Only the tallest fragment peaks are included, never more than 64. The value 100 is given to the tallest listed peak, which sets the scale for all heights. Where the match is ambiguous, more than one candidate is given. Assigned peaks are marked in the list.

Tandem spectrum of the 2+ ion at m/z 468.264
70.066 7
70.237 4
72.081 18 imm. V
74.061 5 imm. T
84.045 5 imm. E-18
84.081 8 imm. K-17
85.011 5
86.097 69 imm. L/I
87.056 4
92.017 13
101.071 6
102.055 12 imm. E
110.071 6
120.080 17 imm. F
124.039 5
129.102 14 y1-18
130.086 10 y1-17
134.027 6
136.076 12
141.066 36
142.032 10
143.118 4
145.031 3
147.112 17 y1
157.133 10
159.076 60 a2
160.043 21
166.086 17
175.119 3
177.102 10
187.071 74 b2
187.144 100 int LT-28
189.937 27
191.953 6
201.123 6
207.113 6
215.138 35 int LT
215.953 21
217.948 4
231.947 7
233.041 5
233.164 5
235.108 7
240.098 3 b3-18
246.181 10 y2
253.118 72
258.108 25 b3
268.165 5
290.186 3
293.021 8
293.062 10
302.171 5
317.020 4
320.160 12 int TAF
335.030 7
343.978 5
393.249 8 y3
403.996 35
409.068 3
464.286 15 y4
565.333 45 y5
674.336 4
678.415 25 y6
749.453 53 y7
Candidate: GEALTAFVK (prob. 99%)
Backbone bonds with an ion: 7 of 8

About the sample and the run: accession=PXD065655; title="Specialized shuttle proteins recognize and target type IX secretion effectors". Sample organism: Flavobacterium johnsoniae. Experimental condition: strain: CJ1827 (streptomycin-resistant derivative of ATCC 17061); material: cell lysate; medium: Casitone Yeast Extract (CYE); extract: anti-GFP co-immunoprecipitation after DSSO cross-linking. The digestion used trypsin. Instrument: Q Exactive Plus. Note that fragments of known charge are reported as if singly charged.